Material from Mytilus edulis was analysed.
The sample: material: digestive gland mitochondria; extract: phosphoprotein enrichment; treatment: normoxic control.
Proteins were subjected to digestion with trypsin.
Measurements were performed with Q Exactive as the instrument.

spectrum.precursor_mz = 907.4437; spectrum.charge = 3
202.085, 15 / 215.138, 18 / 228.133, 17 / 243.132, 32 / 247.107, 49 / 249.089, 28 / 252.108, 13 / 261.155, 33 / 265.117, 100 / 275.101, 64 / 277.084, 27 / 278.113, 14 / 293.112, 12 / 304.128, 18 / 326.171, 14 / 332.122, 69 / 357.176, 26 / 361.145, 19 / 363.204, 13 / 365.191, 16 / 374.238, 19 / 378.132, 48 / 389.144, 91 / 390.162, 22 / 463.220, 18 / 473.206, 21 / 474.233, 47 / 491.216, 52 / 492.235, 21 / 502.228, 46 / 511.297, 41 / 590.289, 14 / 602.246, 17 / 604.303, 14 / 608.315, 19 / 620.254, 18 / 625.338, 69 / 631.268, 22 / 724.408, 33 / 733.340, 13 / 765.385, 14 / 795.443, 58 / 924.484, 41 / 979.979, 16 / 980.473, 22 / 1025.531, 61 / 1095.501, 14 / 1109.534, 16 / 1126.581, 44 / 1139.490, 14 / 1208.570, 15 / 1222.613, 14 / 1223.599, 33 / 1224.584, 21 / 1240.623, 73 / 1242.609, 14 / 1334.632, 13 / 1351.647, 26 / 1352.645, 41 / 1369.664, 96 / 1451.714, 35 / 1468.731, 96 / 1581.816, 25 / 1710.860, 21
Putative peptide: EYGGLELTM(+15.99)EIVENTTEAVNHINK - confident, 99%
Calculated monoisotopic mass: 2719.3011 Da | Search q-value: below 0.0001 | Precursor neutral mass: 2719.309 Da | Stretches of unproven order: E1-Y2, G3-L7, T8-M9, N23-K24
Fragment assignments:
202.085, 15 unknown / 215.138, 18 int LT / 228.133, 17 int IN / 243.132, 32 int LE / 247.107, 49 unknown / 249.089, 28 int TM(+15.99) / 252.108, 13 int NH / 261.155, 33 y2 / 265.117, 100 a2 / 275.101, 64 b2-H2O / 277.084, 27 int M(+15.99)E / 278.113, 14 int YGG / 293.112, 12 b2 / 304.128, 18 unknown / 326.171, 14 unknown / 332.122, 69 b3-H2O / 357.176, 26 int GGLE / 361.145, 19 unknown / 363.204, 13 unknown / 365.191, 16 int NHI / 374.238, 19 y3 / 378.132, 48 int TM(+15.99)E / 389.144, 91 b4-H2O / 390.162, 22 unknown / 463.220, 18 unknown / 473.206, 21 unknown / 474.233, 47 unknown / 491.216, 52 int ELTM(+15.99) / 492.235, 21 unknown / 502.228, 46 b5-H2O / 511.297, 41 y4 / 590.289, 14 unknown / 602.246, 17 unknown / 604.303, 14 unknown / 608.315, 19 y5-NH3 / 620.254, 18 unknown / 625.338, 69 y5 / 631.268, 22 b6-H2O / 724.408, 33 y6 / 733.340, 13 unknown / 765.385, 14 unknown / 795.443, 58 y7 / 924.484, 41 y8 / 979.979, 16 y17++ / 980.473, 22 y17++ M+1 / 1025.531, 61 y9 / 1095.501, 14 unknown / 1109.534, 16 unknown / 1126.581, 44 y10 / 1139.490, 14 b10 / 1208.570, 15 unknown / 1222.613, 14 y11-H2O / 1223.599, 33 y11-NH3 / 1224.584, 21 unknown / 1240.623, 73 y11 / 1242.609, 14 unknown / 1334.632, 13 unknown / 1351.647, 26 b12 / 1352.645, 41 y12-NH3 / 1369.664, 96 y12 / 1451.714, 35 y13-NH3 / 1468.731, 96 y13 / 1581.816, 25 y14 / 1710.860, 21 y15